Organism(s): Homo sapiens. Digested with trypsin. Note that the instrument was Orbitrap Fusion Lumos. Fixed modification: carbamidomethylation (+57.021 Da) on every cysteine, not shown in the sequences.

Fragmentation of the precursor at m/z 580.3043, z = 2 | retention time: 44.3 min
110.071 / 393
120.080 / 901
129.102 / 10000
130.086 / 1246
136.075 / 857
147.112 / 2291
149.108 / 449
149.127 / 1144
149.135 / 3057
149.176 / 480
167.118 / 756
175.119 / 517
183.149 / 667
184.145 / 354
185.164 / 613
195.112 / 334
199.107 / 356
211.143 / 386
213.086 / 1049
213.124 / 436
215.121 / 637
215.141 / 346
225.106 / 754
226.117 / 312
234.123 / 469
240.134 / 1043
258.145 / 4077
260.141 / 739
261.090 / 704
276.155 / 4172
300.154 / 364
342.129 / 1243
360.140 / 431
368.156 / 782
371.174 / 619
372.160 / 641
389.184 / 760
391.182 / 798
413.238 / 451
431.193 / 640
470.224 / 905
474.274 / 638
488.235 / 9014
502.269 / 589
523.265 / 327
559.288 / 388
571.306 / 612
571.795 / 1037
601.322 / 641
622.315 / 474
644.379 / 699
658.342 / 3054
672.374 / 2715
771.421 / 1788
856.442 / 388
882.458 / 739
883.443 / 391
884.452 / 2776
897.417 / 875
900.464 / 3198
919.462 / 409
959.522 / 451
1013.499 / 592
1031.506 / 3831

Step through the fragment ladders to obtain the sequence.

Precursor neutral mass is 1158.594 Da (m/z 580.3043, charge state 2+).

y ladder as read from the C-terminus, with water plus a proton (19.018) as the base:
y1 147.112: +128.094 = K
y2 276.155: +129.043 = E
y3 391.182: +115.027 = D
y4 488.235: +97.053 = P
y5 601.322: +113.087 = L/I
y6 658.342: +57.020 = G
y7 771.421: +113.079 = L/I
y8 900.464: +129.043 = E
y9 1031.506: +131.042 = M
The last y ion falls 128.10 short of MH+, which corresponds to K

b ions in order from the N-terminus, measured from a proton (1.007):
b2 260.141: +259.134 = a gap that fits K + M (order open)
b3 389.184: +129.043 = E
b4 502.269: +113.085 = L/I
b5 559.288: +57.019 = G
b6 672.374: +113.086 = L/I
b8 884.452: +212.078 = a gap that fits D + P (order open)
b9 1013.499: +129.047 = E
(MH+ - H2O) less the final b ion: 128.09 = K

With a calculated mass of 1158.595 Da, KMEIGLPDEK is the matched peptide. The masses do not tell L from I, so that choice is not read from the ladders.

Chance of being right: 99%
Annotation: y1-H2O 129.102, y1-NH3 130.086, y1 147.112, int LP-CO 183.149, int LP 211.143, int PD 213.086, y2-H2O 258.145, b2 260.141, int ME 261.090, y2 276.155, int EIG 300.154, int PDE 342.129, b3-H2O 371.174, b3-NH3 372.160, b3 389.184, y3 391.182, int EIGL 413.238, int MEIG 431.193, y4-H2O 470.224, a4 474.274, y4 488.235, b4 502.269, b5 559.288, precursor-H2O++ 571.306, precursor-NH3++ 571.795, y5 601.322, a6 644.379, y6 658.342, b6 672.374, y7 771.421, y8-H2O 882.458, y8-NH3 883.443, b8 884.452, y8 900.464, b9 1013.499, y9 1031.506